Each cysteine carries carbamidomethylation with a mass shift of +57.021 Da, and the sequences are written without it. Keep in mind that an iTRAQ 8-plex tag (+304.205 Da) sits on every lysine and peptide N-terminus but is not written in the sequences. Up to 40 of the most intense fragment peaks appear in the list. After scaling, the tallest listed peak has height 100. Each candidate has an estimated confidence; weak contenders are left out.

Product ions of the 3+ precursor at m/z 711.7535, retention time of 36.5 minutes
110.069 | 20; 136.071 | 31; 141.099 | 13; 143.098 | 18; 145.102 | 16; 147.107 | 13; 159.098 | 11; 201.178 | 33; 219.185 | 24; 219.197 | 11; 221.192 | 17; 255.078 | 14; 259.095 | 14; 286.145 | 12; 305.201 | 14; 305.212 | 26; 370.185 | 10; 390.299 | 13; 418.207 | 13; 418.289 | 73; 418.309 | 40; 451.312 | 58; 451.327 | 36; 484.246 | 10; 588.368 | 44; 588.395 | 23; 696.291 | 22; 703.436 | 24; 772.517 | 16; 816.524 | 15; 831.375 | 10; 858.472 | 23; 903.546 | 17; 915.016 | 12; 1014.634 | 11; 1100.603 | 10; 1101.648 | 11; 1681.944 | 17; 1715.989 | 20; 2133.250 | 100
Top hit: LPTSLSESLEALHK
Estimated probability: 99%
Modifications: only the fixed ones
Elemental formula: C81[13C]14H161N23[15N]2O29
Monoisotopic mass: 2132.2302 Da
Error: +3.9 ppm
Explained intensity: 39%
Protein: GS catalytic domain-containing protein (Ahy_A02g005534, A0A445E722)
Position in protein: 774-787
Measured neutral mass: 2132.239 Da
Residues whose order the peaks leave open: P2-S4, L9-L12
Ions assigned:
m/z 110.069: H immonium
m/z 305.212: tag ion
m/z 390.299: a1
m/z 418.289: b1
m/z 451.312: y1
m/z 588.368: y2
m/z 588.395: a3
m/z 703.436: b4
m/z 816.524: b5
m/z 858.472: y13 2+
m/z 903.546: b6
m/z 1014.634: y6
m/z 1101.648: y7

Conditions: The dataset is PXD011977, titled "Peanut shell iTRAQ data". Sample species: Arachis hypogaea. Experimental condition: run type: fraction series; material: shell; extract: high-pH reversed-phase peptide fraction; itraq channels: mixed treatment conditions. Protein cleavage by trypsin. Acquired on TripleTOF 5600.